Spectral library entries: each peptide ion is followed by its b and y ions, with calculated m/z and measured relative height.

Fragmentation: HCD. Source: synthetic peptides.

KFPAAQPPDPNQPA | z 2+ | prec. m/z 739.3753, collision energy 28
BEGIN PEAKS
187.108	1000 "y2"
276.171	68 "b2"
315.166	33 "y3"
373.223	5 "b3"
429.209	6 "y4"
444.261	21 "b4"
525.274	10 "b10++"
526.262	87 "y5"
582.296	36 "b11++"
643.356	451 "b6"
646.325	149 "b12++"
694.852	13 "b13++"
738.342	25 "y7"
740.409	32 "b7"
835.394	593 "y8"
837.462	8 "b8"
952.489	265 "b9"
963.453	11 "y9"
1049.542	6 "b10"
1163.584	78 "b11"
1202.580	29 "y12"
1291.643	205 "b12"
END PEAKS

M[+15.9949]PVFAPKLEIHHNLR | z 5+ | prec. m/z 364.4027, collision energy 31
BEGIN PEAKS
175.119	970 "y1"
245.095	276 "b2"
270.156	589 "y4++"
288.203	385 "y2"
338.686	851 "y5++"
344.164	387 "b3"
395.228	295 "y6++"
402.246	515 "y3"
419.579	555 "y10+++"
427.234	749 "b11+++"
443.258	88 "y11+++"
459.749	116 "y7++"
491.232	235 "b4"
516.291	841 "y8++"
539.305	1000 "y4"
580.338	542 "y9++"
628.865	76 "y10++"
676.364	383 "y5"
789.448	100 "y6"
918.490	100 "y7"
END PEAKS

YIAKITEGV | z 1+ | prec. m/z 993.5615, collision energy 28
BEGIN PEAKS
277.155	202 "b2"
348.192	164 "b3"
476.287	299 "b4"
518.282	76 "y5"
589.371	1000 "b5"
646.377	261 "y6"
690.419	316 "b6"
717.414	227 "y7"
819.461	489 "b7"
876.483	137 "b8"
END PEAKS

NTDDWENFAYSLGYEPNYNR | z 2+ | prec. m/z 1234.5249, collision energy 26
BEGIN PEAKS
175.119	52 "y1"
216.098	42 "b2"
289.162	81 "y2"
331.125	5 "b3"
446.152	91 "b4"
452.225	52 "y3"
566.268	26 "y4"
632.231	92 "b5"
663.321	1000 "y5"
761.274	120 "b6"
792.363	437 "y6"
875.317	71 "b7"
955.427	146 "y7"
1011.953	21 "y16++"
1012.448	729 "y8"
1022.385	140 "b8"
1093.422	122 "b9"
1125.532	185 "y9"
1212.564	496 "y10"
1256.485	103 "b10"
1343.517	28 "b11"
1375.628	234 "y11"
1446.665	167 "y12"
1456.602	25 "b12"
1513.623	10 "b13"
1593.733	39 "y13"
1707.776	38 "y14"
1805.729	5 "b15"
END PEAKS

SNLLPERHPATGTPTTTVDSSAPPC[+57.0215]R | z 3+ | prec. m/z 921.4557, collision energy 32
BEGIN PEAKS
175.119	134 "y1"
202.082	80 "b2"
265.131	50 "y4++"
315.166	104 "b3"
432.202	136 "y3"
529.255	1000 "y4"
600.292	251 "y5"
687.324	267 "y6"
694.827	81 "y13++"
745.351	40 "y14++"
774.356	600 "y7"
889.383	800 "y8"
908.431	66 "y18++"
947.506	127 "b8"
976.960	63 "y19++"
988.452	277 "y9"
1082.037	51 "b21++"
1089.499	227 "y10"
1190.547	117 "y11"
1291.595	64 "y12"
1374.712	128 "b13"
1388.647	202 "y13"
1546.717	52 "y15"
1815.854	68 "y18"
END PEAKS

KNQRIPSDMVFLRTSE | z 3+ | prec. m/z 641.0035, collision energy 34
BEGIN PEAKS
148.060	175 "y1"
235.092	73 "y2"
243.145	35 "b2"
264.156	78 "b4++"
320.698	47 "b5++"
336.140	19 "y3"
369.224	42 "b6++"
376.701	54 "y6++"
412.741	55 "b7++"
426.235	12 "y7++"
470.254	586 "b8++"
492.241	179 "y4"
527.305	80 "b4"
535.774	241 "b9++"
585.308	121 "b10++"
605.325	410 "y5"
640.389	97 "b5"
658.843	34 "b11++"
715.385	16 "b12++"
752.394	1000 "y6"
775.903	56 "y13++"
793.435	20 "b13++"
839.933	160 "y14++"
851.462	348 "y7"
887.475	12 "b15++"
896.954	643 "y15++"
939.501	174 "b8"
982.503	196 "y8"
1070.541	76 "b9"
1097.530	63 "y9"
1169.609	33 "b10"
1184.562	52 "y10"
1281.614	58 "y11"
1394.698	9 "y12"
END PEAKS

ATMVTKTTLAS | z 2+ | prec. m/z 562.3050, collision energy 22
BEGIN PEAKS
106.050	473 "y1"
173.092	460 "b2"
177.087	428 "y2"
304.133	304 "b3"
403.201	353 "b4"
474.265	187 "b9++"
476.263	432 "y9++"
620.361	240 "y6"
721.409	1000 "y7"
820.477	571 "y8"
947.523	562 "b9"
951.518	654 "y9"
END PEAKS

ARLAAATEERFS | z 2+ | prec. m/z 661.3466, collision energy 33
BEGIN PEAKS
106.050	33 "y1"
228.146	222 "b2"
253.118	166 "y2"
341.230	68 "b3"
409.219	269 "y3"
412.267	54 "b4"
457.241	163 "b9++"
483.304	80 "b5"
535.291	1000 "b10++"
538.262	624 "y4"
554.341	164 "b6"
608.825	197 "b11++"
625.828	83 "y11++"
655.389	173 "b7"
667.305	64 "y5"
768.352	165 "y6"
784.431	600 "b8"
839.389	302 "y7"
910.427	362 "y8"
913.474	279 "b9"
981.464	437 "y9"
1094.548	483 "y10"
END PEAKS

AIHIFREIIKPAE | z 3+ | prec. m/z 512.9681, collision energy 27
BEGIN PEAKS
148.060	129 "y1"
185.128	145 "b2"
219.098	25 "y2"
316.150	277 "y3"
322.187	260 "b3"
369.724	28 "b6++"
434.245	31 "b7++"
435.271	43 "b4"
444.245	48 "y4"
478.282	32 "y8++"
490.787	57 "b8++"
547.329	31 "b9++"
551.816	311 "y9++"
557.329	36 "y5"
608.358	640 "y10++"
611.377	31 "b10++"
670.413	12 "y6"
676.888	1000 "y11++"
695.422	26 "b12++"
733.430	16 "y12++"
799.456	35 "y7"
980.568	12 "b8"
1093.652	24 "b9"
1102.625	11 "y9"
END PEAKS

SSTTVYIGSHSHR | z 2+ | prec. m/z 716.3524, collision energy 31
BEGIN PEAKS
175.071	46 "b2"
175.119	114 "y1"
276.119	15 "b3"
312.178	53 "y2"
340.665	19 "y6++"
377.167	64 "b4"
397.207	27 "y7++"
399.210	79 "y3"
476.235	56 "b5"
478.738	104 "y8++"
528.273	57 "y9++"
536.269	72 "y4"
578.797	66 "y10++"
623.301	87 "y5"
629.320	73 "y11++"
639.298	38 "b6"
672.836	24 "y12++"
680.322	669 "y6"
793.406	442 "y7"
896.436	22 "b9"
956.470	1000 "y8"
1033.495	12 "b10"
1055.538	251 "y9"
1120.527	16 "b11"
1156.586	107 "y10"
1257.633	37 "y11"
END PEAKS